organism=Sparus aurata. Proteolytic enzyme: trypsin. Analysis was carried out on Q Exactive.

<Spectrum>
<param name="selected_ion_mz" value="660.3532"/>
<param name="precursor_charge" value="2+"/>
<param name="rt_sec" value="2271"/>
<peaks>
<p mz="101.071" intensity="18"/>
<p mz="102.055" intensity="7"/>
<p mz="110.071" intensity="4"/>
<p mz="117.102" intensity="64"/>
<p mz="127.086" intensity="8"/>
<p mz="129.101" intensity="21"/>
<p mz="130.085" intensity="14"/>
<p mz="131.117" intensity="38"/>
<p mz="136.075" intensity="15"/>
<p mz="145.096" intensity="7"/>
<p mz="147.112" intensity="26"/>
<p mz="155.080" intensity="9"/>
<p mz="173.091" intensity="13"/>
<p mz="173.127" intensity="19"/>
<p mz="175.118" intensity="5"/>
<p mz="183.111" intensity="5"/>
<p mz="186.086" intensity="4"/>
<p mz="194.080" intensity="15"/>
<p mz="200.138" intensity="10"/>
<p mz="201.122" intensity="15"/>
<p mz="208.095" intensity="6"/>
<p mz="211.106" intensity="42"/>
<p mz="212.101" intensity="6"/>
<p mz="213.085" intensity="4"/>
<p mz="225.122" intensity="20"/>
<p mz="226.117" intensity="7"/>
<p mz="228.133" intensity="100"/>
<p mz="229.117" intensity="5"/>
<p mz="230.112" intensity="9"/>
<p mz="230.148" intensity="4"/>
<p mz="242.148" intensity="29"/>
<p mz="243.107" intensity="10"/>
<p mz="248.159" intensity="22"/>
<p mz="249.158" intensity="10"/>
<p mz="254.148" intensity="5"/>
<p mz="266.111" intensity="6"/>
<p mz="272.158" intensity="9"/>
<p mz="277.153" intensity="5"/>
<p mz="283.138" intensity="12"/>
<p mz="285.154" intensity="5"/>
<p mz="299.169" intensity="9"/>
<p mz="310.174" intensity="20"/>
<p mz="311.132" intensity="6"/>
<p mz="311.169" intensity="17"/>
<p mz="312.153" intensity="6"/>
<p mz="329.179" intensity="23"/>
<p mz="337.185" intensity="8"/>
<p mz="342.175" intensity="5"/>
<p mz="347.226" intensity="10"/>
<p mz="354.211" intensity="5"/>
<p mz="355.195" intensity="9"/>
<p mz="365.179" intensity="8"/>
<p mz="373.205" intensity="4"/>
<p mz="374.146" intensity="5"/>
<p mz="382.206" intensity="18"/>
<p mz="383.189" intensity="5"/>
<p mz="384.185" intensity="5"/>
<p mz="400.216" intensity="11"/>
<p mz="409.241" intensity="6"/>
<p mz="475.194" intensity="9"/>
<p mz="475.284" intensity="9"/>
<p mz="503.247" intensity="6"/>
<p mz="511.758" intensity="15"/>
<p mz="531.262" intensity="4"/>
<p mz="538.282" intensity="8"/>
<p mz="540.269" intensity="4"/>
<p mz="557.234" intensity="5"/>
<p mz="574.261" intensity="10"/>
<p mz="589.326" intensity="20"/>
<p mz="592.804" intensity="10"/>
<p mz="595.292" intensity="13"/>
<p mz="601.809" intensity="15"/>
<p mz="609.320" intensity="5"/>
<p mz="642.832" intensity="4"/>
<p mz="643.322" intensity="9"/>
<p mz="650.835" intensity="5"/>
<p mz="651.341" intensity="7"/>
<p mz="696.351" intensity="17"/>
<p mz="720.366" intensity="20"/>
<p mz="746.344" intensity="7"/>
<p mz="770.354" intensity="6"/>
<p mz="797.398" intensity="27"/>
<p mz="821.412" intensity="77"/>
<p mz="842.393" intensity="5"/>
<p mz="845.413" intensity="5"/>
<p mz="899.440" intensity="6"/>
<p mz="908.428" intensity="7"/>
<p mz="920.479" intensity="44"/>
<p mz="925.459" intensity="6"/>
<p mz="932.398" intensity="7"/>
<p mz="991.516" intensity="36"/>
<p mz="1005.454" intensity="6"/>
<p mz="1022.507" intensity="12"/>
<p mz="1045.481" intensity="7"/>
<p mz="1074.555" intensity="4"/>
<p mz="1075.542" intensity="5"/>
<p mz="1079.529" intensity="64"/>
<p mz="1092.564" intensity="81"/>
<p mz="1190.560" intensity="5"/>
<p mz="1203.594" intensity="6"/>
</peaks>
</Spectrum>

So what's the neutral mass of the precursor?
Computed: 1318.692 Da. Method: (m/z − 1.00728) × 2.

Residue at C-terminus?
Lysine, written K.

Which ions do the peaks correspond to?
y1 (147.112) | y2 (248.159) | y3 (347.226) | y4 (475.284) | y5 (589.326) | y6 (720.366) | y7 (821.412) | y8 (920.479) | y9 (991.516) | y10 (1092.564) | b2 (228.133) | b3 (329.179) | b4 (400.216) | b8 (845.413) | y1-H2O (129.101) | y1-NH3 (130.085) | y2-H2O (230.148) | y10-H2O (1074.555) | y10-NH3 (1075.542) | y11-NH3 (1203.594) | y11-H2O 2+ (601.809) | b2-NH3 (211.106) | b3-H2O (311.169) | b3-NH3 (312.153) | b4-H2O (382.206) | b4-NH3 (383.189) | a2 (200.138) | parent-H2O 2+ (651.341) | int(TA-CO) (145.096) | int(TA-H2O) (155.080) | int(TA) (173.091) | int(VT-CO) (173.127) | int(VT-H2O) (183.111) | int(VT) (201.122) | int(QT-H2O) (212.101) | int(QT) (230.112) | int(NQ) (243.107) | int(TAV-H2O) (254.148) | int(TAV) (272.158) | int(NQV) (342.175) | int(TAVT) (373.205) | int(MNQ) (374.146) | int(TMNQ) (475.194) | Q immonium (101.071)

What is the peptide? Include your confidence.
- VQTAVTMNQVTK, 0.99
Probably mixed in: LQGPQTSAEVYK, 2+, precursor 660.84. Ions: b2 (242.148) | b3 (299.169) | y2 (310.174) | y3 (409.241) | y4 (538.282) | y5 (609.320) | y6 (696.351) | y7 (797.398) | y8 (925.459) | y9 (1022.507) | y10 (1079.529)